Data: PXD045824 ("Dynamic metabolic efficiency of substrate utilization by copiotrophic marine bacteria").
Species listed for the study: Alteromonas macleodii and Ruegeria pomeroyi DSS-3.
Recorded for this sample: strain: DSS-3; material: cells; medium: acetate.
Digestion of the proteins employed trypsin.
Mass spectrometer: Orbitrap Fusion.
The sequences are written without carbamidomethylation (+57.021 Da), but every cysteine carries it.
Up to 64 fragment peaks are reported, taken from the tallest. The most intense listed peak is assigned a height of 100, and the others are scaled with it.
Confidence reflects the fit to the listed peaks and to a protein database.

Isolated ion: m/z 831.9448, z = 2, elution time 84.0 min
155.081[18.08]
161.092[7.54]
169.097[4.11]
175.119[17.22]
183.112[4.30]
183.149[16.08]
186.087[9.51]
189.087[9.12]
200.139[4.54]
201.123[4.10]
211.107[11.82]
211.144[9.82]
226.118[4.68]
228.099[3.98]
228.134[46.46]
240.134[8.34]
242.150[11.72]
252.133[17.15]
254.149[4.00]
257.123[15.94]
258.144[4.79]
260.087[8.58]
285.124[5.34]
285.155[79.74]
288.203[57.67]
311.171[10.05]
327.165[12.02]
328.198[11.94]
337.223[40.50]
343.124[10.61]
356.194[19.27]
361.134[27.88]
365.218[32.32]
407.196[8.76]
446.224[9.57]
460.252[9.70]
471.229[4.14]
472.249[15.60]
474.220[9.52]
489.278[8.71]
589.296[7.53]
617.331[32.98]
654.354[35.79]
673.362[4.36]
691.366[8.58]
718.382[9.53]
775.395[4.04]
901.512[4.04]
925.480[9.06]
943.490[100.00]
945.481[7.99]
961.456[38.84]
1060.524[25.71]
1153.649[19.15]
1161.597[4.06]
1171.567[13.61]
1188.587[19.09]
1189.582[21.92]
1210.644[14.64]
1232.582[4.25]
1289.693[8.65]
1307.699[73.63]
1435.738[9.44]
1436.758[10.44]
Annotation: PG internal = 155.08, AP internal = 169.10, PL-CO internal = 183.15, QG internal = 186.09, a2 = 200.14, b2-NH3 = 211.11, PL internal = 211.14, GAP internal = 226.12, b2 = 228.13, PGP internal = 252.13, QGA internal = 257.12, y2-H2O = 258.14, b3 = 285.16, PGAT internal = 327.17, a4 = 328.20, b4 = 356.19, PGPL internal = 365.22, y3 = 407.20, PLME internal = 471.23, y9++ = 472.25, y5 = 617.33, y13++ = 654.35, y6 = 718.38, y9-H2O = 925.48, y9 = 943.49, y12 = 1210.64, y13-H2O = 1289.69, y13 = 1307.70
Best match: VQGAPGPLPGATPLMEK (0.99)
Elemental formula: C74H123N19O22S | Mass error: -3.6 ppm | From protein: Cytochrome b562 (SPO2989, Q5LP61) | Organism: Ruegeria pomeroyi | Precursor neutral mass: 1661.875 Da
Probable second peptide in the scan: TSGDIQVEGSVEGDIR/2 at m/z 831.40, with y1 = 175.12, b2 = 189.09, y2 = 288.20, b4 = 361.13, y4 = 460.25, b5 = 474.22, y5 = 589.30, y7 = 775.40, y9 = 961.46, y10 = 1060.52, y11 = 1188.59